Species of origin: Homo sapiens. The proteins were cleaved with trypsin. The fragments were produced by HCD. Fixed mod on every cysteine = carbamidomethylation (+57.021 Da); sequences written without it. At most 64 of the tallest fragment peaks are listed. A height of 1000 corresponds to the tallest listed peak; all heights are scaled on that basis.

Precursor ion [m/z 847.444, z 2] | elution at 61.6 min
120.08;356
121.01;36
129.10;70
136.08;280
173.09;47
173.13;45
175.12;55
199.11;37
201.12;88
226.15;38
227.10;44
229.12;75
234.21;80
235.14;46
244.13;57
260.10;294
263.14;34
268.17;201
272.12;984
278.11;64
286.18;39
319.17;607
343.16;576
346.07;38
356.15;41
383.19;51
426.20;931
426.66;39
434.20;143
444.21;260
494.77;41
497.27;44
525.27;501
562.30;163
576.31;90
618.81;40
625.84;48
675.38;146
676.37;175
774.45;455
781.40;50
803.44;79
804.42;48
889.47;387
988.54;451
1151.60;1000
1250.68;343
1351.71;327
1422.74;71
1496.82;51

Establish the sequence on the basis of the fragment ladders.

With a charge of 2+, the precursor at m/z 847.444 amounts to 1692.873 Da as a neutral molecule.

From a start of water plus a proton (19.018), the y ions read from the C-terminal end:
y1 175.12: +156.10 = R
y3 319.17: +144.05 = maybe G + S; order not shown
y4 434.20: +115.03 = D
y5 562.30: +128.10 = K
y6 675.38: +113.08 = L/I
y7 774.45: +99.07 = V
y8 889.47: +115.02 = D
y9 988.54: +99.07 = V
y10 1151.60: +163.06 = Y
y11 1250.68: +99.08 = V
y12 1351.71: +101.03 = T
y13 1422.74: +71.03 = A
From the last y ion to the intact peptide (MH+): 271.14 = maybe D + R; order not shown

Here is the b series, read from the N-terminus and starting from a proton (1.007):
b2 272.12: +271.11 = maybe D + R; order not shown
b3 343.16: +71.04 = A
b4 444.21: +101.05 = T

Putting the steps together: [271.11]ATVYVDVLKD[144.05]R. This is not a full sequence. L stands for leucine or isoleucine, which have the same mass.

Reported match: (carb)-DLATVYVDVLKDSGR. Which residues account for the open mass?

The gap of 271.11 is (carb)-DL, calculated 271.117.
The gap of 144.05 is SG, calculated 144.053.
Calculated mass 1692.868 Da; observed 1692.873 Da.

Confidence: 99%
Annotated peaks: 136.08 [imm. Y], 173.09 [internal AT], 173.13 [internal TV-CO], 175.12 [y1], 201.12 [internal TV], 235.14 [internal VY-CO], 244.13 [a2], 263.14 [internal VY], 268.17 [internal LAT-H2O], 272.12 [b2], 286.18 [internal LAT], 319.17 [y3], 343.16 [b3], 426.20 [b4-H2O], 434.20 [y4], 444.21 [b4], 494.77 [y9²⁺], 525.27 [b5-H2O], 562.30 [y5], 576.31 [y10²⁺], 625.84 [y11²⁺], 675.38 [y6], 676.37 [y12²⁺], 774.45 [y7], 889.47 [y8], 988.54 [y9], 1151.60 [y10], 1250.68 [y11], 1351.71 [y12], 1422.74 [y13]